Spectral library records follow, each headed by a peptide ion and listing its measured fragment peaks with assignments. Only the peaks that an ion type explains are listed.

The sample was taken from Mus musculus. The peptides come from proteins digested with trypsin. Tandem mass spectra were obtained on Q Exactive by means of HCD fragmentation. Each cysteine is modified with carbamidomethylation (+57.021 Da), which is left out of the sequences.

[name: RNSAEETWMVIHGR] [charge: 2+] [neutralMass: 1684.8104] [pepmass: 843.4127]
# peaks
ion at 157.109, 84 = y1-H2O / ion at 175.119, 88 = y1 / ion at 232.141, 25 = y2 / ion at 251.152, 14 = internal IH / ion at 271.152, 13 = b2 / ion at 352.173, 30 = y3-NH3 / ion at 369.201, 17 = y3 / ion at 482.286, 22 = y4
ion at 553.237, 17 = b9^2 / ion at 558.266, 56 = b5 / ion at 650.794, 22 = b11-NH3^2 / ion at 687.312, 90 = b6 / ion at 727.846, 63 = b12^2 / ion at 756.363, 27 = b13^2 / ion at 765.366, 18 = y13^2 / ion at 834.413, 155 = p-H2O^2
ion at 834.901, 999 = p-NH3^2 / ion at 898.471, 18 = y7 / ion at 999.517, 97 = y8 / ion at 1105.486, 19 = b9 / ion at 1128.562, 72 = y9 / ion at 1204.544, 23 = b10 / ion at 1317.629, 88 = b11 / ion at 1511.704, 62 = b13
ion at 1529.714, 89 = y13
Reliability: 99%

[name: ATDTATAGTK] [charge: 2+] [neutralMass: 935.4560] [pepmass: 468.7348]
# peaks
ion at 74.061, 210 = T immonium / ion at 84.082, 534 = K-NH3 immonium / ion at 101.072, 118 = internal AG-CO / ion at 101.108, 54 = K immonium / ion at 129.066, 53 = internal AG / ion at 129.103, 757 = y1-H2O / ion at 130.087, 293 = y1-NH3 / ion at 145.098, 999 = a2
ion at 147.113, 591 = y1 / ion at 155.082, 346 = b2-H2O / ion at 173.093, 871 = b2 / ion at 189.087, 187 = internal TD-CO / ion at 199.071, 117 = internal TD-H2O / ion at 217.082, 250 = internal TD / ion at 230.150, 109 = y2-H2O / ion at 248.161, 299 = y2
ion at 270.108, 225 = b3-H2O / ion at 305.183, 283 = y3 / ion at 316.176, 55 = y7-H2O^2 / ion at 373.688, 53 = y8-H2O^2 / ion at 376.219, 95 = y4 / ion at 424.212, 159 = y9-H2O^2 / ion at 459.730, 219 = p-H2O^2 / ion at 477.269, 254 = y5
ion at 548.304, 369 = y6 / ion at 649.353, 369 = y7 / ion at 746.363, 103 = y8-H2O / ion at 764.379, 452 = y8
Reliability: 99%